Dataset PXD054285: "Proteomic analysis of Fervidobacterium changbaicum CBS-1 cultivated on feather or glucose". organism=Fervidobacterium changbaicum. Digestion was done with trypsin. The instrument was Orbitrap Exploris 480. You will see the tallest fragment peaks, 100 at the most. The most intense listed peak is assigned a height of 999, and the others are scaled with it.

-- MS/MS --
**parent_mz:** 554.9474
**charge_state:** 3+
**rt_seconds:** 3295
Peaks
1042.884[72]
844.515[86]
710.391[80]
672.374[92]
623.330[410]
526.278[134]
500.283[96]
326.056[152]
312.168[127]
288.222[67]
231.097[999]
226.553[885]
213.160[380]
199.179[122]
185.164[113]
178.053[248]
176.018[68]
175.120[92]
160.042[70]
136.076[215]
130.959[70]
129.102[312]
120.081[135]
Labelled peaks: y5 = 623.330, immonium Y = 136.076, immonium F = 120.081, y4 = 526.278, y5++ = 312.168, b4 = 500.283, y1 = 175.120
What it could be:
1) NKEKEFTYPFFGR (strong, 90%)
PTMs: none; Formula: C79H111N19O21; Bond coverage: 4 of 12; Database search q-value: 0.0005; Neutral mass: 1661.820 Da; Order taken from the database: N1-K4, E5-Y8, F10-G12